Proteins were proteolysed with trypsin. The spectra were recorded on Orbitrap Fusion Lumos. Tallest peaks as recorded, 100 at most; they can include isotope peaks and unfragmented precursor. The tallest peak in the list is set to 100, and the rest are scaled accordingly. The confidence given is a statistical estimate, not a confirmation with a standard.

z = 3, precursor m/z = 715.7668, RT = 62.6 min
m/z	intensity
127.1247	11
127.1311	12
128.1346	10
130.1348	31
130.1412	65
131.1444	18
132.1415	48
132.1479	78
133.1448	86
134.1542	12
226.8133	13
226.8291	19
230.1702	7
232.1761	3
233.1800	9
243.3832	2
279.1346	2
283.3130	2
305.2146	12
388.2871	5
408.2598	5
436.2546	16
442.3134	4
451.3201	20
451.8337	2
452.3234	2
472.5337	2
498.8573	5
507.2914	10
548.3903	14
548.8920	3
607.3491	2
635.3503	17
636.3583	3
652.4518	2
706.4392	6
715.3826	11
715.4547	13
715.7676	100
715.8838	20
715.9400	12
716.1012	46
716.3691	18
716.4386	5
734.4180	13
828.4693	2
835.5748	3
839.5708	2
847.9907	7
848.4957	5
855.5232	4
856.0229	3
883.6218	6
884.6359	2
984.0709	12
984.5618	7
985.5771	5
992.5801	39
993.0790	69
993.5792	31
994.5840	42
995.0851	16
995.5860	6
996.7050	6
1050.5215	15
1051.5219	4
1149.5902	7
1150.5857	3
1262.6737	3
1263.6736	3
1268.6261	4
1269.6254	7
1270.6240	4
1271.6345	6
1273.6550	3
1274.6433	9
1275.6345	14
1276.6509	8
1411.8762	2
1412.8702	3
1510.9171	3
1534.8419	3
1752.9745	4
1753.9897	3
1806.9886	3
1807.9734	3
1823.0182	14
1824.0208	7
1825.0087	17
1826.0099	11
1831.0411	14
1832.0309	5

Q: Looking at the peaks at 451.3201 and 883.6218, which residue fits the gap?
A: A residue mass of 432.3021, that of lysine (K) with a TMTpro tag, matches the observed gap of 432.3017.

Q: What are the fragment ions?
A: 451.3201 = y1; 883.6218 = y2; 442.3134 = y2²⁺; 996.7050 = y3; 498.8573 = y3²⁺; 548.3903 = y4²⁺; 1411.8762 = y7; 706.4392 = y7²⁺; 855.5232 = y10²⁺; 436.2546 = b1; 507.2914 = b2; 635.3503 = b3; 734.4180 = b4; 1050.5215 = b7; 1149.5902 = b8; 1262.6737 = b9; 847.9907 = b10²⁺; 408.2598 = a1; 607.3491 = a3; 715.7676 = parent³⁺; 305.2146 = intact tag; 127.1247 = reporter; 127.1311 = reporter; 128.1346 = reporter; 130.1348 = reporter; 130.1412 = reporter; 131.1444 = reporter; 132.1415 = reporter; 132.1479 = reporter; 133.1448 = reporter; 134.1542 = reporter; 452.3234 = y1+i; 548.8920 = y4²⁺+i; 636.3583 = b3+i; 716.1012 = parent³⁺+i; 716.4386 = parent³⁺+2i; 848.4957 = b10²⁺+i; 856.0229 = y10²⁺+i; 1051.5219 = b7+i; 1150.5857 = b8+i; 1263.6736 = b9+i; 1412.8702 = y7+i

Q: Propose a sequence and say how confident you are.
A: [+304.2071]-MAQVSNDVLK[+304.2071]K[+304.2071] (near certain, 99%)

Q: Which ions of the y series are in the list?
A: y1, y2, y3, y4, y7 and y10.

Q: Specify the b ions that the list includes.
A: b1, b2, b3, b4, b7, b8, b9 and b10.

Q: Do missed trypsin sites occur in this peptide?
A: Count: 1. Location: after K10.

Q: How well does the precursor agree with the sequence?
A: That is an error of -1.1 ppm, since the calculated m/z is 715.7676.